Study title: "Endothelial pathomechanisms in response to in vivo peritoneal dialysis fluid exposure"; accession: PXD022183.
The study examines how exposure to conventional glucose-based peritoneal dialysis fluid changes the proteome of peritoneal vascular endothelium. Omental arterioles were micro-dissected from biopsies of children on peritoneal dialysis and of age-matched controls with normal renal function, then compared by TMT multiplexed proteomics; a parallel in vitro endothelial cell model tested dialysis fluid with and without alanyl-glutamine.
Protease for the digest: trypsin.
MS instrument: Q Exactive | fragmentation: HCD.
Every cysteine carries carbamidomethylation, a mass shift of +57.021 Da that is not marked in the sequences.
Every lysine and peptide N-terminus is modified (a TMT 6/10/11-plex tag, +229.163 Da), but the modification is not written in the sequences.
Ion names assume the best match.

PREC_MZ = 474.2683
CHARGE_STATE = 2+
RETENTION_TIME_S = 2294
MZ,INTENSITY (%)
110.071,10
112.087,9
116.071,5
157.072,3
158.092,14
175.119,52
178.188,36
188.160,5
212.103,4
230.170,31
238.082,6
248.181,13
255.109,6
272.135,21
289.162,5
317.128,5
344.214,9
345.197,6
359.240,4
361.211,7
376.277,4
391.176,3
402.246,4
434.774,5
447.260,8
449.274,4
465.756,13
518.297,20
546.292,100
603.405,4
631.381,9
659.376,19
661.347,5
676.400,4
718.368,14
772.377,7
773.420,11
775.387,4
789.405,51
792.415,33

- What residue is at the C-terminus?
  It is arginine (R).

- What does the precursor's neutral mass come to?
  Mass (neutral) 946.522 Da, computed as (m/z − 1.00728) × 2.

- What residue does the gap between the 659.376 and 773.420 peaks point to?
  A difference of 114.044 is observed; it matches asparagine (N), residue mass 114.043.

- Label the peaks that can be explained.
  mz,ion
175.119,y1 +R
289.162,y2 +N
402.246,y3 +I
661.347,y6 +GMA
344.214,b2 +GG
546.292,b4 +MA
659.376,b5 +I
773.420,b6 +N
158.092,y1-NH3
272.135,y2-NH3
447.260,a3
518.297,a4
631.381,a5
465.756,precursor-NH3 2+
112.087,Imm-R-NH3
230.170,tag ion

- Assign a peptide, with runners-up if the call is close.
  GGMAINR (prob. 95%)

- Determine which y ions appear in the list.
  y1, y2, y3 and y6.